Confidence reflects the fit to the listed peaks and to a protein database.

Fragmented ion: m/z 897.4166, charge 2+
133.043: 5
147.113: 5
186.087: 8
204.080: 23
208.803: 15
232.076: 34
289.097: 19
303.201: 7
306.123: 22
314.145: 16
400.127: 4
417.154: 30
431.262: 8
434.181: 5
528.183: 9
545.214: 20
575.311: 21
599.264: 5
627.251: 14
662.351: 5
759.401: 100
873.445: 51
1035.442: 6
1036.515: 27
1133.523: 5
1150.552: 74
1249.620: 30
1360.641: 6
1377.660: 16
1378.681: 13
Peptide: C(+57.02)AGQQVNYNPSGSGAGVK
Confidence in the match: confident
Chemical formula: C73H116N24O27S
Monoisotopic mass: 1792.8162 Da
Mass error: +1.3 ppm
Cleavages seen: 13 of 17
Organism: Amycolatopsis mediterranei
Peak assignments:
y9	759.401
y12	1150.552
y10	873.445
b2	232.076
y13	1249.620
b4	417.154
y11	1036.515
a2	204.080
y7	575.311
b5	545.214
b3	289.097
GQQ internal	314.145
b6-NH3	627.251
b5-NH3	528.183
GQ internal	186.087
y5	431.262
y3	303.201
y14-NH3	1360.641
b9	1035.442
a1	133.043
y12-NH3	1133.523
y8	662.351
y1	147.113
b4-NH3	400.127

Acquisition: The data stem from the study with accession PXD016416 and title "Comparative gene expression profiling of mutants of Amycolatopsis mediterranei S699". Source species: Amycolatopsis mediterranei S699. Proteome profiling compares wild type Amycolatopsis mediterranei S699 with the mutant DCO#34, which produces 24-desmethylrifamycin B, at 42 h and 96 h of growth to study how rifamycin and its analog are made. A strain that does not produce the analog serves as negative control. Sample conditions: material: cells. The proteins had been digested by trypsin. Measurements were performed with Q Exactive as the instrument.